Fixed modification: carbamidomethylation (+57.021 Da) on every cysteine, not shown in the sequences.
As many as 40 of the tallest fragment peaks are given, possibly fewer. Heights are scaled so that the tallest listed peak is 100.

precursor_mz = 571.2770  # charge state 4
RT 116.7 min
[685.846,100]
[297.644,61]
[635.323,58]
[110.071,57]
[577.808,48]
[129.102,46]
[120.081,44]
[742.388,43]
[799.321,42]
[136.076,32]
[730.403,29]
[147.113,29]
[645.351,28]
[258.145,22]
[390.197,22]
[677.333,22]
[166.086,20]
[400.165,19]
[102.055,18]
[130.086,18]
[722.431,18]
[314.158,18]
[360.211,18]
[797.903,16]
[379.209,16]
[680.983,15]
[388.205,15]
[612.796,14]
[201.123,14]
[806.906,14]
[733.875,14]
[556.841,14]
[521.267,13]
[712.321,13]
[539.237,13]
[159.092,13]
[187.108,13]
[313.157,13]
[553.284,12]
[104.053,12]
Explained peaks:
- 685.846: y11(2+)
- 635.323: y10(2+)
- 110.071: imm H
- 577.808: y9(2+)
- 129.102: y1-18
- 742.388: y12(2+)
- 799.321: b6
- 147.113: y1
- 258.145: y2-18
- 390.197: y3
- 677.333: y11-17(2+)
- 400.165: b6(2+)
- 102.055: imm E
- 130.086: y1-17
- 797.903: y13-18(2+)
- 379.209: b3
- 680.983: y16(3+)
- 806.906: y13(2+)
- 733.875: y12-17(2+)
- 521.267: y8(2+)
- 539.237: b4
- 104.053: imm M
Proposed peptides:
1. LQHCMELTDLMRNHLNEK [confident]
Modifications: only the fixed ones
Calculated monoisotopic mass: 2281.0766 Da
Mass error: +1.0 ppm
Backbone bonds with an ion: 11 of 17
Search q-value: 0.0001
Protein: Required for meiotic nuclear division protein 1 homolog (RMND1, Q9NWS8)
Location: 406-423
Observed mass: 2281.079 Da

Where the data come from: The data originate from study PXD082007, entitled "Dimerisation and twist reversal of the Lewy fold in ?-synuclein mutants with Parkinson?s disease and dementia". organism=Homo sapiens. Recorded for this sample: material: brain; extract: sarkosyl-insoluble fraction; method: label-free LC-MS/MS, Q Exactive Plus. Digestion was done with trypsin. Method used for fragmentation: HCD.